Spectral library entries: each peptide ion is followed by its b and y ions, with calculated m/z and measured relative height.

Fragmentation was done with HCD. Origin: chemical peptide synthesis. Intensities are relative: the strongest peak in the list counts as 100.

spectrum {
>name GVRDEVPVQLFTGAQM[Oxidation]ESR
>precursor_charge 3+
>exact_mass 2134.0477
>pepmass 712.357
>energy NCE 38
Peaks
(157.097, 0.7) (b2)|(175.119, 14.5) (y1)|(262.151, 25.3) (y2)|(313.198, 3.1) (b3)|
(328.672, 1.5) (b6(2+))|(333.647, 0.8) (y5(2+))|(377.198, 57.2) (b7(2+))|(391.194, 10.0) (y3)|
(397.677, 0.7) (y7(2+))|(426.732, 9.6) (b8(2+))|(428.225, 8.3) (b4)|(448.201, 2.5) (y8(2+))|
(490.762, 12.6) (b9(2+))|(538.229, 8.5) (y4)|(547.304, 7.9) (b10(2+))|(557.268, 55.1) (b5)|
(656.336, 100.0) (b6)|(666.288, 9.3) (y5)|(737.325, 9.2) (y6)|(753.389, 6.7) (b7)|
(794.346, 34.3) (y7)|(852.457, 59.4) (b8)|(895.394, 32.5) (y8)|(980.516, 67.3) (b9)|
(1042.462, 15.6) (y9)|(1093.600, 11.2) (b10)|(1155.546, 7.0) (y10)|(1240.668, 1.2) (b11)
}

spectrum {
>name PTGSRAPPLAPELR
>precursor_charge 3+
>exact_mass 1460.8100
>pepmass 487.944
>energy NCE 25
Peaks
(175.119, 2.6) (y1)|(199.108, 9.7) (b2)|(250.135, 0.8) (b5(2+))|(257.653, 23.6) (y4(2+))|
(285.653, 7.1) (b6(2+))|(288.203, 18.4) (y2)|(293.171, 5.4) (y5(2+))|(334.180, 21.8) (b7(2+))|
(382.706, 23.8) (b8(2+))|(398.240, 1.1) (y7(2+))|(417.246, 2.7) (y3)|(439.248, 26.5) (b9(2+))|
(446.766, 6.9) (y8(2+))|(474.767, 26.7) (b10(2+))|(482.285, 3.6) (y9(2+))|(499.262, 1.6) (b5)|
(514.298, 52.6) (y4)|(523.293, 0.9) (b11(2+))|(560.335, 0.4) (y10(2+))|(570.299, 7.5) (b6)|
(585.336, 22.7) (y5)|(587.814, 5.1) (b12(2+))|(603.851, 1.9) (y11(2+))|(632.362, 70.7) (y12(2+))|
(667.352, 1.8) (b7)|(682.886, 100.0) (y13(2+))|(698.420, 7.5) (y6)|(795.472, 8.5) (y7)|
(877.489, 8.9) (b9)|(892.525, 1.8) (y8)|(948.526, 11.4) (b10)|(963.562, 0.8) (y9)
}

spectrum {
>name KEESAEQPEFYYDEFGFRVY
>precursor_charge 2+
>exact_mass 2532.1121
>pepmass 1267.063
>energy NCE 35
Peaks
(182.081, 2.2) (y1)|(258.145, 23.8) (b2)|(281.150, 1.6) (y2)|(387.187, 41.9) (b3)|
(437.251, 14.8) (y3)|(474.219, 19.6) (b4)|(545.257, 41.0) (b5)|(641.341, 33.9) (y5)|
(674.299, 66.5) (b6)|(753.340, 2.6) (y11(2+))|(788.409, 40.7) (y6)|(802.358, 100.0) (b7)|
(866.388, 3.7) (y13(2+))|(899.411, 11.7) (b8)|(917.452, 77.6) (y7)|(1028.453, 10.5) (b9)|
(1032.479, 24.1) (y8)|(1126.992, 5.3) (b18(2+))|(1175.521, 6.8) (b10)|(1176.526, 7.8) (b19(2+))|
(1195.542, 29.7) (y9)|(1338.585, 4.2) (b11)|(1358.605, 22.4) (y10)|(1501.648, 2.2) (b12)|
(1505.674, 11.6) (y11)|(1731.769, 7.9) (y13)
}

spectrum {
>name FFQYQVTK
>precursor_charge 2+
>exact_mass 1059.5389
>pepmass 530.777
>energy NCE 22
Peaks
(147.113, 7.8) (y1)|(248.160, 11.6) (y2)|(295.144, 52.7) (b2)|(347.229, 7.1) (y3)|
(383.708, 10.4) (y6(2+))|(423.203, 17.8) (b3)|(457.243, 19.2) (y7(2+))|(475.287, 8.0) (y4)|
(586.266, 2.4) (b4)|(638.351, 46.2) (y5)|(714.325, 2.2) (b5)|(766.409, 100.0) (y6)|
(813.393, 2.9) (b6)|(913.478, 15.2) (y7)
}

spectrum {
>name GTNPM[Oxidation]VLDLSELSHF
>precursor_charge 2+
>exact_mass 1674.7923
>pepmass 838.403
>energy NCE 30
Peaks
(159.076, 1.7) (b2)|(166.086, 6.2) (y1)|(273.119, 2.9) (b3)|(303.145, 23.0) (y2)|
(390.177, 15.5) (y3)|(503.261, 7.0) (y4)|(517.208, 3.2) (b5)|(616.276, 5.3) (b6)|
(632.304, 5.3) (y5)|(702.347, 100.0) (y12(2+))|(719.336, 19.6) (y6)|(729.360, 3.9) (b7)|
(759.369, 2.6) (y13(2+))|(832.420, 16.5) (y7)|(947.447, 27.2) (y8)|(1060.531, 35.4) (y9)|
(1159.599, 24.2) (y10)|(1306.635, 4.5) (y11)|(1403.688, 9.6) (y12)
}

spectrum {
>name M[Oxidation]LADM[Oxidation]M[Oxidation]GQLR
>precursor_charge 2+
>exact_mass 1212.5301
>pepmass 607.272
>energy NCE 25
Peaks
(175.119, 22.0) (y1)|(261.127, 70.2) (b2)|(288.203, 11.9) (y2)|(332.164, 32.1) (b3)|
(384.181, 3.9) (y6(2+))|(416.262, 4.9) (y3)|(441.694, 4.1) (y7(2+))|(447.191, 12.6) (b4)|
(473.283, 15.2) (y4)|(477.213, 18.4) (y8(2+))|(533.755, 12.2) (y9(2+))|(594.226, 3.5) (b5)|
(620.318, 14.8) (y5)|(741.262, 3.5) (b6)|(882.381, 62.4) (y7)|(953.418, 100.0) (y8)|
(1039.426, 4.5) (b9)|(1066.502, 7.5) (y9)
}

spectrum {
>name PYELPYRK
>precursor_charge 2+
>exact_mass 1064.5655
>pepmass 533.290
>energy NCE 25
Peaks
(147.113, 7.6) (y1)|(261.123, 50.3) (b2)|(303.214, 1.0) (y2)|(390.166, 62.1) (b3)|
(403.232, 3.9) (y6(2+))|(460.237, 5.3) (b7(2+))|(466.277, 3.7) (y3)|(484.764, 18.4) (y7(2+))|
(503.250, 37.4) (b4)|(563.330, 100.0) (y4)|(676.414, 47.3) (y5)|(805.457, 90.3) (y6)|
(968.520, 36.2) (y7)
}

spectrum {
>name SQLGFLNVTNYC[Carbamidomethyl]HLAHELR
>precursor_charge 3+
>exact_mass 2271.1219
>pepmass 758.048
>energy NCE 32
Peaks
(175.119, 8.6) (y1)|(216.098, 100.0) (b2)|(288.203, 15.7) (y2)|(329.182, 10.1) (b3)|
(417.246, 8.7) (y3)|(554.305, 14.8) (y4)|(625.342, 18.7) (y5)|(656.814, 9.6) (y10(2+))|
(707.338, 30.8) (y11(2+))|(738.426, 9.3) (y6)|(756.872, 14.9) (y12(2+))|(813.894, 34.6) (y13(2+))|
(870.436, 33.1) (y14(2+))|(875.485, 15.5) (y7)|(943.970, 16.1) (y15(2+))|(960.515, 20.1) (b9)|
(972.481, 50.0) (y16(2+))|(1029.023, 23.6) (y17(2+))|(1035.515, 17.2) (y8)|(1198.579, 8.3) (y9)|
(1312.621, 17.4) (y10)|(1413.669, 21.8) (y11)|(1626.781, 3.8) (y13)
}

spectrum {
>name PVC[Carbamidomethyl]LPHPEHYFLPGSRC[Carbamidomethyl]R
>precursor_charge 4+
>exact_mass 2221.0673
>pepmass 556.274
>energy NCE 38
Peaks
(175.119, 17.4) (y1)|(197.128, 16.6) (b2)|(246.129, 35.2) (y3(2+))|(357.159, 14.1) (b3)|
(366.682, 9.2) (y6(2+))|(423.224, 3.5) (y7(2+))|(431.549, 8.1) (y10(3+))|(470.243, 8.7) (b4)|
(496.758, 12.1) (y8(2+))|(506.914, 4.3) (y12(3+))|(552.600, 5.7) (y13(3+))|(578.283, 16.1) (y4)|
(578.290, 16.1) (y9(2+))|(584.951, 6.6) (y14(3+))|(635.304, 2.7) (y5)|(646.819, 24.5) (y10(2+))|
(675.989, 2.8) (y16(3+))|(689.324, 2.7) (b11(2+))|(704.355, 5.7) (b6)|(711.341, 12.2) (y11(2+))|
(732.357, 17.9) (y6)|(759.867, 100.0) (y12(2+))|(828.397, 16.1) (y13(2+))|(845.441, 3.2) (y7)|
(876.923, 26.3) (y14(2+))|(933.465, 5.1) (y15(2+))|(992.509, 4.0) (y8)|(1013.480, 2.7) (y16(2+))
}

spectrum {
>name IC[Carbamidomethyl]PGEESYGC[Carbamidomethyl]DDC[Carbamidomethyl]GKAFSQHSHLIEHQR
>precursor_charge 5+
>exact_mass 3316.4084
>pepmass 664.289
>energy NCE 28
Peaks
(175.119, 8.9) (y1)|(220.622, 2.4) (y3(2+))|(274.122, 33.2) (b2)|(303.178, 4.0) (y2)|
(428.196, 3.1) (b4)|(440.236, 10.9) (y3)|(466.757, 8.0) (y7(2+))|(510.273, 8.1) (y8(2+))|
(557.239, 8.8) (b5)|(569.279, 11.5) (y4)|(578.802, 7.5) (y9(2+))|(645.652, 11.2) (y16(3+))|
(682.363, 14.6) (y5)|(683.994, 10.7) (y17(3+))|(686.281, 5.8) (b6)|(686.347, 5.9) (y11(2+))|
(722.336, 21.6) (y18(3+))|(759.882, 13.0) (y12(2+))|(773.313, 12.8) (b7)|(775.680, 26.2) (y19(3+))|
(794.687, 100.0) (y20(3+))|(849.041, 15.8) (y21(3+))|(878.052, 16.3) (y22(3+))|(887.958, 8.3) (y15(2+))|
(921.066, 4.8) (y23(3+))|(932.506, 8.3) (y7)|(967.974, 4.8) (y16(2+))|(983.088, 10.4) (y25(3+))|
(1083.001, 9.0) (y18(2+))|(1191.527, 3.9) (y20(2+))
}

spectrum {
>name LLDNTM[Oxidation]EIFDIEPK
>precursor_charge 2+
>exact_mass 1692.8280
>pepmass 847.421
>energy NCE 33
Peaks
(147.113, 12.1) (y1)|(227.175, 21.1) (b2)|(244.166, 100.0) (y2)|(342.202, 12.6) (b3)|
(373.208, 14.9) (y3)|(456.245, 3.5) (b4)|(486.292, 23.2) (y4)|(557.293, 4.8) (b5)|
(569.278, 2.0) (y9(2+))|(601.319, 18.3) (y5)|(619.802, 2.1) (y10(2+))|(748.388, 38.1) (y6)|
(833.371, 2.3) (b7)|(861.472, 19.6) (y7)|(946.455, 1.9) (b8)|(990.514, 23.5) (y8)|
(1137.550, 13.7) (y9)|(1208.550, 3.8) (b10)|(1238.597, 9.4) (y10)|(1352.640, 5.6) (y11)|
(1467.667, 14.4) (y12)
}

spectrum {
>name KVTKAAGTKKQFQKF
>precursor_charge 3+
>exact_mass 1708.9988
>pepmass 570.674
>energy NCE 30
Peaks
(166.086, 4.3) (y1)|(228.171, 4.6) (b2)|(294.181, 11.4) (y2)|(413.235, 4.2) (y6(2+))|
(571.356, 100.0) (b11(2+))|(627.354, 8.5) (y11(2+))|(691.401, 5.9) (y12(2+))|(708.920, 14.6) (b13(2+))|
(741.925, 41.7) (y13(2+))|(772.967, 3.9) (b14(2+))|(791.459, 15.4) (y14(2+))
}